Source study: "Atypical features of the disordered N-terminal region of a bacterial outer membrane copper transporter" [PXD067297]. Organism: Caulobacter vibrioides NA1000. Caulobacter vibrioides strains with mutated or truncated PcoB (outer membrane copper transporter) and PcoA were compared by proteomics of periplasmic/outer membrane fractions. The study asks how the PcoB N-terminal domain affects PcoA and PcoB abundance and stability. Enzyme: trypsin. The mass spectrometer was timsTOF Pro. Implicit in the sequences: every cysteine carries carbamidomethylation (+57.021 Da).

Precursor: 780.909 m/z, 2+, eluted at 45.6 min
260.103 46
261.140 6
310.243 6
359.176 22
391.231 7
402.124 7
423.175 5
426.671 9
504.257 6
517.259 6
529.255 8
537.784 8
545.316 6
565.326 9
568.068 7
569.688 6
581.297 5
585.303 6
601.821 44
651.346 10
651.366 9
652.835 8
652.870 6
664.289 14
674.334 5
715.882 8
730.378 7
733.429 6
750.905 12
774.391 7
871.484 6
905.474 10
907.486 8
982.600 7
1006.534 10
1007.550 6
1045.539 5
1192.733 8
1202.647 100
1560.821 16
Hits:
* MQVPVTGDAVATLMK, probability 0.90
Modifications: none
Formula: C67H117N17O21S2
Calculated monoisotopic mass: 1559.8051 Da
Bond coverage: 6 of 14
Taxon: Caulobacter vibrioides
Observed mass: 1559.803 Da
Residues whose order the peaks leave open: M1-Q2, P4-V5, G7-D8, A9-T12, L13-K15
Fragment ions:
| m/z | ion |
|---|---|
| 260.10 | b2 |
| 359.18 | b3 |
| 391.23 | y3 |
| 545.32 | y5-H2O |
| 601.82 | y12^2 |
| 651.37 | y13^2 |
| 733.43 | y7 |
| 905.47 | y9 |
| 1006.53 | y10 |
| 1202.65 | y12 |
| 1560.82 | prec |